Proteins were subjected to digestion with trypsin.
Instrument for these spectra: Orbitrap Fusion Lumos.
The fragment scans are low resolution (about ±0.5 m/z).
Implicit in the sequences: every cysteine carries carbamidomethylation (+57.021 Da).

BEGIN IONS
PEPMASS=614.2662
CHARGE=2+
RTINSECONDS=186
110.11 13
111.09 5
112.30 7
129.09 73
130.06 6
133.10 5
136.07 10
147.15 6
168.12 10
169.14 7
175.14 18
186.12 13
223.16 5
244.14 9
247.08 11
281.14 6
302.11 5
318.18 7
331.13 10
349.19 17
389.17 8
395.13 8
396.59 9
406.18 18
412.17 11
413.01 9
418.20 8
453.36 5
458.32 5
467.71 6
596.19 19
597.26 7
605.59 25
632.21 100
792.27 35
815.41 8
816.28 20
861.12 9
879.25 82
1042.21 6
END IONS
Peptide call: KGYSCPECAR (almost certain)
Modified residues: only the fixed ones
Error: +0.5 ppm
Share of listed intensity explained: 57%
Cleavages seen: 6 of 9
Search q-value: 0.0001
Observed mass: 1226.518 Da
Annotation: 175.14 y1+, 406.18 y3+, 632.21 y5+, 792.27 y6+, 396.59 y6++, 879.25 y7+, 186.12 b2+, 349.19 b3+, 596.19 b5+, 389.17 y3-NH3+, 168.12 b2-H2O+, 331.13 b3-H2O+, 418.20 b4-H2O+, 136.07 imm(Y), 597.26 b5+ 13C